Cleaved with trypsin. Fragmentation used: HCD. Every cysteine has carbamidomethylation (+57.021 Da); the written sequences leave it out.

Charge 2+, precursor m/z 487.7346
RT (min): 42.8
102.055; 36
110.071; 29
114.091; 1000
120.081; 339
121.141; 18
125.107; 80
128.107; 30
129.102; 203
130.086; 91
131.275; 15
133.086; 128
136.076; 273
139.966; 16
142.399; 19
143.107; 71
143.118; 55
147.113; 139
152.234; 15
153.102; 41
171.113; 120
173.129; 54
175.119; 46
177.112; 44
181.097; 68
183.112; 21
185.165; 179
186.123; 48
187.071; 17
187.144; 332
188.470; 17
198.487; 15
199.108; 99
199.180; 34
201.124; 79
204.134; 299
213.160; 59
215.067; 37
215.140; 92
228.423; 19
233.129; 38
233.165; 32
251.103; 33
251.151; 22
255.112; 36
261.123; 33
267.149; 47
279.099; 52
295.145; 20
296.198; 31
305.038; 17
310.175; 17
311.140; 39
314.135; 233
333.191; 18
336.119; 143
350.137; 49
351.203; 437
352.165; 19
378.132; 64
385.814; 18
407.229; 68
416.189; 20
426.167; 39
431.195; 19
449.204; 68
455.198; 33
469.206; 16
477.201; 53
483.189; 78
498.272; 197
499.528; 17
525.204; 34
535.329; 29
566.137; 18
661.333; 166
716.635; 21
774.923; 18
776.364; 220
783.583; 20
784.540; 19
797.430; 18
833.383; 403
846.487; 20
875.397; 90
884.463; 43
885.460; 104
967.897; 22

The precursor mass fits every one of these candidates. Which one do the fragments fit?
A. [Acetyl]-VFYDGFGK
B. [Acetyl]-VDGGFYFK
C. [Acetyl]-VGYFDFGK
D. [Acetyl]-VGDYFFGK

Option D, [Acetyl]-VGDYFFGK.

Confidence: 0.99
Fragment assignments: 114.091 -> a1, 120.081 -> F immonium, 129.102 -> y1-H2O, 130.086 -> y1-NH3, 136.076 -> Y immonium, 147.113 -> y1, 171.113 -> a2, 181.097 -> b2-H2O, 186.123 -> y2-H2O, 199.108 -> b2, 204.134 -> y2, 251.103 -> internal DY-CO, 267.149 -> internal FF-CO, 279.099 -> internal DY, 295.145 -> internal FF, 311.140 -> internal YF, 314.135 -> b3, 333.191 -> y3-H2O, 336.119 -> internal GDY, 351.203 -> y3, 352.165 -> internal FFG, 426.167 -> internal DYF, 449.204 -> a4, 477.201 -> b4, 483.189 -> internal GDYF, 498.272 -> y4, 661.333 -> y5, 776.364 -> y6, 833.383 -> y7